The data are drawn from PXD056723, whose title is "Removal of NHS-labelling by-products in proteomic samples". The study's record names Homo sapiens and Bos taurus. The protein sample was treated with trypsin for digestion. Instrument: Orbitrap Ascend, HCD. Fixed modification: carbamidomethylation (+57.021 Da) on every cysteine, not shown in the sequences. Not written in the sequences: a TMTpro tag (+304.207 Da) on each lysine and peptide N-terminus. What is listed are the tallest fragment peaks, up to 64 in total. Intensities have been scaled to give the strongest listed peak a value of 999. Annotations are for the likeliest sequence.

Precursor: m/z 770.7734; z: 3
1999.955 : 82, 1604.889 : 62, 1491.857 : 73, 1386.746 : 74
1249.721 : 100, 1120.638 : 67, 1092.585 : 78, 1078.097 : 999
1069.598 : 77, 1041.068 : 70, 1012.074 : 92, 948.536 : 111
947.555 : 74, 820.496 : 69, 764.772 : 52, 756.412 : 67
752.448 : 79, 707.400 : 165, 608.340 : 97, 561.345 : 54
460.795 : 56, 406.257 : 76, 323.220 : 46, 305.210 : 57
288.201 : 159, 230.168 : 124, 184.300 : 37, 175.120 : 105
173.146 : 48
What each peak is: 175.12 -> y1 | 288.20 -> y2 | 460.80 -> y5^2+ | 1249.72 -> y8 | 406.26 -> b1 | 608.34 -> b3 | 707.40 -> b4 | 820.50 -> b5 | 948.54 -> b6 | 947.56 -> b12^2+ | 1012.07 -> b13^2+ | 764.77 -> prec-H2O^3+
Rank 1: TMAVLQIEAEKAELR
Match confidence: very high
PTMs: only the fixed ones; Molecular formula: C89[13C]14H178N22[15N]4O30S; Theoretical neutral mass: 2309.3274 Da; Error: -12.6 ppm; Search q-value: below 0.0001; Precursor neutral mass: 2309.298 Da